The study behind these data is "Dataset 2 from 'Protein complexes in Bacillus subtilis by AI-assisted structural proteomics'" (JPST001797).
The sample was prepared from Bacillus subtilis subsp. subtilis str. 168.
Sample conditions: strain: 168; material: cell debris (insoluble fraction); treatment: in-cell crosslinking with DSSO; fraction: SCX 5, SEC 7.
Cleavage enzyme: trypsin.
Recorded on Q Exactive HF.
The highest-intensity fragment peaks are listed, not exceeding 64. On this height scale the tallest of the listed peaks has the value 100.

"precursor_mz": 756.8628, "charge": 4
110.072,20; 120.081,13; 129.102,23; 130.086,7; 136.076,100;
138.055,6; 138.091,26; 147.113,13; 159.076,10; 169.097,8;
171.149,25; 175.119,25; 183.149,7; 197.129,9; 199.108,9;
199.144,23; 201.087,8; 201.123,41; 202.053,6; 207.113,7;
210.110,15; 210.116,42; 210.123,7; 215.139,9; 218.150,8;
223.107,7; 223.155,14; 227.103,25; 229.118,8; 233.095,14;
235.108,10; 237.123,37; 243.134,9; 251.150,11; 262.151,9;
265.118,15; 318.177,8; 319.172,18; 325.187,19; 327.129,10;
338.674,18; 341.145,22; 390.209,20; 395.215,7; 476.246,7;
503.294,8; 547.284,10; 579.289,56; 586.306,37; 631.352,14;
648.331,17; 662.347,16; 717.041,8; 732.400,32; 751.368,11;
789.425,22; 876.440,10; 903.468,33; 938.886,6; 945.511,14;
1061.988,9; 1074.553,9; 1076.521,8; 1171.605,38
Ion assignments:
- Imm-H, 110.07
- Imm-Y, 136.08
- internal-SA, 159.08
- y1, 175.12
- internal-EP-CO, 199.11
- internal-VT, 201.12
- a2, 223.16
- internal-EP, 227.10
- b2, 251.15
- y2, 262.15
- y3, 319.17
- internal-PIN, 325.19
- internal-PND, 327.13
- b7^2+, 338.67
- internal-PEN, 341.15
- y4, 390.21
- b8^2+, 395.22
- y5, 503.29
- b6, 579.29
- y11^2+, 586.31
- y6, 631.35
- y7, 732.40
- b8, 789.43
- b9, 903.47
- y9, 945.51
- y10, 1074.55
- y11, 1171.61
Top hit: HIAAGEPINPNDDTSASYPENVTQLAGSR (0.99)
Mods: none | Monoisotopic mass: 3023.4221 Da | Precursor error: +0.0 ppm | Matched intensity: 58% | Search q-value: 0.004 | Precursor neutral mass: 3023.422 Da | Order taken from the database: H1-I2, A3-E6, P10-Y18, N21-V22